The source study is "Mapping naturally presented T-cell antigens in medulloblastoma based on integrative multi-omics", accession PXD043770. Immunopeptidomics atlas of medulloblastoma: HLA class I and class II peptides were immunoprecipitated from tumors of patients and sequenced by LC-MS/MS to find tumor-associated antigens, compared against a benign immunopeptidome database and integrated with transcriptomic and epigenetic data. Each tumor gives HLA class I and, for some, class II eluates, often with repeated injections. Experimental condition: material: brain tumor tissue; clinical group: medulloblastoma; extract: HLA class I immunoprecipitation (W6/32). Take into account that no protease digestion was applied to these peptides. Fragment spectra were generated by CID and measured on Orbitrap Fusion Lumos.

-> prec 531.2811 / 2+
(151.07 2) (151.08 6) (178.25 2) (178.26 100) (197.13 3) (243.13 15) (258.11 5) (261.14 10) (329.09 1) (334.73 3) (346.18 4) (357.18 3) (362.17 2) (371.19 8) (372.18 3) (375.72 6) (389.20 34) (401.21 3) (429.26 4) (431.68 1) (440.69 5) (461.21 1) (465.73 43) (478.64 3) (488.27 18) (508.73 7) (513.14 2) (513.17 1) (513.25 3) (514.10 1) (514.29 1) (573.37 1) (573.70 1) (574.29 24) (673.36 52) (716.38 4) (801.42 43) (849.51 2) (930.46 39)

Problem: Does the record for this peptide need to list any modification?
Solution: Yes, the following: oxidation on M1.

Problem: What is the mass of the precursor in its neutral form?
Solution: In daltons, 1060.548, from (m/z − 1.00728) × 2.

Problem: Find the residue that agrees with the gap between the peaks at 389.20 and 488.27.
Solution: The residue mass of valine (V) is 99.07, which matches the gap of 99.07.

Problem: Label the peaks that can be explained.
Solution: y2 +EL (261.14); y3 +Q (389.20); y4 +V (488.27); y6 +DI (716.38); b3 +M(ox)VV (346.18); b4 +D (461.21); b5 +I (574.29); b6 +V (673.36); b7 +Q (801.42); b8 +E (930.46); y2-H2O (243.13); y3-H2O (371.19); y3-NH3 (372.18); internal QE (258.11); internal VQE (357.18)

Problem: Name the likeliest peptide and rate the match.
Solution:
1. M(ox)VVDIVQEL, probability 0.99

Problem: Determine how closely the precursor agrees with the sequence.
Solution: The mass error is +0.2 ppm, as the calculated m/z is 531.2810.

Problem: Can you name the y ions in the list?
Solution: y2, y3, y4 and y6.